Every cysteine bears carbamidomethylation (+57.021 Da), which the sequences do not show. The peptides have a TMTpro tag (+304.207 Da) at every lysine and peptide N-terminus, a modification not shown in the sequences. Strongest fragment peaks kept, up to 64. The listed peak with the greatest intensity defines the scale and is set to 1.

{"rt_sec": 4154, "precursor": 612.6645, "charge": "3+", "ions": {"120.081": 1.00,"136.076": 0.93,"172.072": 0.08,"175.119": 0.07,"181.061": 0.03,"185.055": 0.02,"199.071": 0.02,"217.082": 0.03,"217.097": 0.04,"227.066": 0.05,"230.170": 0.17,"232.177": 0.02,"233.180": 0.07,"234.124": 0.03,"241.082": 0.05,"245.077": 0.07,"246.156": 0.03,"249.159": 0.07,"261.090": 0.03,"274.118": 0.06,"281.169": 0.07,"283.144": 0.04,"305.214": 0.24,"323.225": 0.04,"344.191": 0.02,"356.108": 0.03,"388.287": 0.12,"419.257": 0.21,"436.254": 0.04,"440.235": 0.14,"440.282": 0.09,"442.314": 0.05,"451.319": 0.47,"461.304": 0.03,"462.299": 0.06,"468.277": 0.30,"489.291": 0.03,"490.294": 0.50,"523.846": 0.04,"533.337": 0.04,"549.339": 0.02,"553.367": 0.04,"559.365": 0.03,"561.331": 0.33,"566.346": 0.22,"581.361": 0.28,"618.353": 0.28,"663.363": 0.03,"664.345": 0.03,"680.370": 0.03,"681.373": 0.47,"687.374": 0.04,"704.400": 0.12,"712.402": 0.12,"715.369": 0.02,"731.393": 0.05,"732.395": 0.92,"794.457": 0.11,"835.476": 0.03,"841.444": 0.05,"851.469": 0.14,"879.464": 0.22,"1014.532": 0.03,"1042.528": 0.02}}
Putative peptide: NAAGNFYIN[+0.9840]DK
Certainty: almost certain
Could also be: none close
Precursor error: +0.3 ppm
Share of listed intensity explained: 72%
Backbone bonds with an ion: 10 of 10
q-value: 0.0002
Peak labels:
| m/z | ion |
|---|---|
| 451.32 | y1+ |
| 566.35 | y2+ |
| 681.37 | y3+ |
| 794.46 | y4+ |
| 419.26 | b1+ |
| 490.29 | b2+ |
| 561.33 | b3+ |
| 618.35 | b4+ |
| 732.40 | b5+ |
| 879.46 | b6+ |
| 1042.53 | b7+ |
| 663.36 | y3-H2O+ |
| 664.35 | y3-NH3+ |
| 715.37 | b5-NH3+ |
| 462.30 | a2+ |
| 533.34 | a3+ |
| 704.40 | a5+ |
| 851.47 | a6+ |
| 1014.53 | a7+ |
| 172.07 | internal GN |
| 120.08 | imm(F) |
| 136.08 | imm(Y) |
| 305.21 | tag ion |

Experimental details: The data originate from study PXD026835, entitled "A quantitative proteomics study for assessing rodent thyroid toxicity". Organism(s): Rattus norvegicus. Male Wistar rats were fed the direct thyroid toxicant propylthiouracil or the indirect toxicant phenytoin at two doses for 2 or 4 weeks, or 4 weeks plus 2 weeks recovery, with vehicle-diet controls, to study thyroid toxicity by multi-omics. Liver and thyroid proteomes were measured in TMTpro 16-plex mixes, each combining treatment groups, controls and a pooled reference. The runs here are the two fractions of one liver TMT mix. The sample: strain: Wistar (RjHan:WI), male; material: liver; fraction: 2. enzyme=trypsin. Precursors were fragmented using HCD; instrument: Q Exactive HF.